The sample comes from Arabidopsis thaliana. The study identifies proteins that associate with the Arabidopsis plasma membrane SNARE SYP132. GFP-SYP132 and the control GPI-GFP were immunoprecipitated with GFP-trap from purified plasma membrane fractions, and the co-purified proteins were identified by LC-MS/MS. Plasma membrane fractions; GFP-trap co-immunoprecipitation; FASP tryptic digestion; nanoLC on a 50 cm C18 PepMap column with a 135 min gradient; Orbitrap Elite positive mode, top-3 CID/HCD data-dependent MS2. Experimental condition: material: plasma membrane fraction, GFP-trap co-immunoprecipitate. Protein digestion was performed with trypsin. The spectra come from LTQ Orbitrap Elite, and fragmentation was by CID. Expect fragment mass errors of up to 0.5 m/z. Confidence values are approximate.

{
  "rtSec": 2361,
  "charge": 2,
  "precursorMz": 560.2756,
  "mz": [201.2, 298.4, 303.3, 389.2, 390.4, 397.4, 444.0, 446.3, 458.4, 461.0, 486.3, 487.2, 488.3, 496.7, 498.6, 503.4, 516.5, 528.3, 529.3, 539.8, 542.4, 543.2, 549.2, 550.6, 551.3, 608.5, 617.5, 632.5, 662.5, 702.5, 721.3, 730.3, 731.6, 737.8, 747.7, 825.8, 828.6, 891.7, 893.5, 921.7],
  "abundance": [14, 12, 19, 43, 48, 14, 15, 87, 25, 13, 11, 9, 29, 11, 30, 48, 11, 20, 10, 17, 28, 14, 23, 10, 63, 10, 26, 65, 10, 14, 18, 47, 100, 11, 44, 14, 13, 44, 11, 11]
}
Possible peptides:
  DLC(cam)VEISQR (very high)
PTMs: carbamidomethylation on C3 | Calculated monoisotopic mass: 1118.5390 Da | Intensity explained: 61% | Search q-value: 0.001 | Neutral mass: 1118.537 Da
Assigned peaks: 303.3 [y2], 390.4 [y3], 503.4 [y4], 632.5 [y5], 731.6 [y6], 891.7 [y7], 446.3 [y7++], 389.2 [b3], 488.3 [b4], 617.5 [b5], 730.3 [b6], 201.2 [a2], 702.5 [a6], 551.3 [parent-H2O++]